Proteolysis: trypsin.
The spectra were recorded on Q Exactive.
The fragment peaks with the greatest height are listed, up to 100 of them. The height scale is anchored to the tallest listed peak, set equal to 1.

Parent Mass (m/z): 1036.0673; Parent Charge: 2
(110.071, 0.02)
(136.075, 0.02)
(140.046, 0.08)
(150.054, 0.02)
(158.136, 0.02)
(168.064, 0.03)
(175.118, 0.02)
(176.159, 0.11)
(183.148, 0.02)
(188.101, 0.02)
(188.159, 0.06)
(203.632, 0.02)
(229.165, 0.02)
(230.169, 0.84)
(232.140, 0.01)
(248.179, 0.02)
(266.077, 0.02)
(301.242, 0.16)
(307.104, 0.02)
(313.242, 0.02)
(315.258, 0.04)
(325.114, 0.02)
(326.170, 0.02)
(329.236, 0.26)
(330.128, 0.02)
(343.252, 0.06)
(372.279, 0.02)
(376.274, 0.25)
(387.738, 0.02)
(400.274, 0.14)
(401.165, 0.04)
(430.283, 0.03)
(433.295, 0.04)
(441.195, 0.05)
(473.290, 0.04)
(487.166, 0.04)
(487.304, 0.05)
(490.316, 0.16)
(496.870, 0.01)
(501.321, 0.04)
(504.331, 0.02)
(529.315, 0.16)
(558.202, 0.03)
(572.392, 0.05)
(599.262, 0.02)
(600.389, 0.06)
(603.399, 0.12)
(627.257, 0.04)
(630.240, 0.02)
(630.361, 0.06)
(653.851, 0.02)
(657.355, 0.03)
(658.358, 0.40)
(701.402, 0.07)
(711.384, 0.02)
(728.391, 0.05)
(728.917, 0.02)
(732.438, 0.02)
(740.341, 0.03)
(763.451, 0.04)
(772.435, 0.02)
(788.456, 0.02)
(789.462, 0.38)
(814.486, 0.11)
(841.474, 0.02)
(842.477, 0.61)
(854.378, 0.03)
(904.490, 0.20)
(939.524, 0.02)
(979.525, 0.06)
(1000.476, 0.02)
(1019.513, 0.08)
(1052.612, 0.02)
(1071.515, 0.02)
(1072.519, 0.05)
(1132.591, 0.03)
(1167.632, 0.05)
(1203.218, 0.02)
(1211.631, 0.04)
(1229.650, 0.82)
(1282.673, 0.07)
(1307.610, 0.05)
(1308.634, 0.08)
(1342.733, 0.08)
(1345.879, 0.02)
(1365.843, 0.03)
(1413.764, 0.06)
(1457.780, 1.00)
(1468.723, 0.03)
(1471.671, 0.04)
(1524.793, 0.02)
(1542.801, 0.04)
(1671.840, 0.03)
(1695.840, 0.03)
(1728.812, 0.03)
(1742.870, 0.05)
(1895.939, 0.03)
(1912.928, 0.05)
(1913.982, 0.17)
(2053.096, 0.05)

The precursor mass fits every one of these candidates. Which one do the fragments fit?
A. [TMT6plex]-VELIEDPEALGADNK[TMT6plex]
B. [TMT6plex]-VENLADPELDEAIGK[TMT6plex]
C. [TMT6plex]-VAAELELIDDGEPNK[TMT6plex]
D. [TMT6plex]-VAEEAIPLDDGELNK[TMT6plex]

D, that is, [TMT6plex]-VAEEAIPLDDGELNK[TMT6plex].

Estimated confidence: secure
Assignments:
ion	m/z
tag ion	230.169
a1	301.242
internal PLD	326.170
b1	329.236
internal AEE	330.128
a2	372.279
y1	376.274
b2	400.274
internal AEEA	401.165
internal PLDD	441.195
y2-NH3	473.290
y2	490.316
a3	501.321
b3	529.315
y3	603.399
internal PLDDGE	627.257
a4	630.361
b4	658.358
b5-H2O	711.384
y4	732.438
y5-NH3	772.435
y5	789.462
a6	814.486
b6	842.477
y6	904.490
b7	939.524
y7	1019.513
b8	1052.612
y8	1132.591
b9	1167.632
y9-H2O	1211.631
y9	1229.650
b10	1282.673
y10	1342.733
y11	1413.764
b12	1468.723
y12-H2O	1524.793
y12	1542.801
y13	1671.840
b14	1695.840
y14	1742.870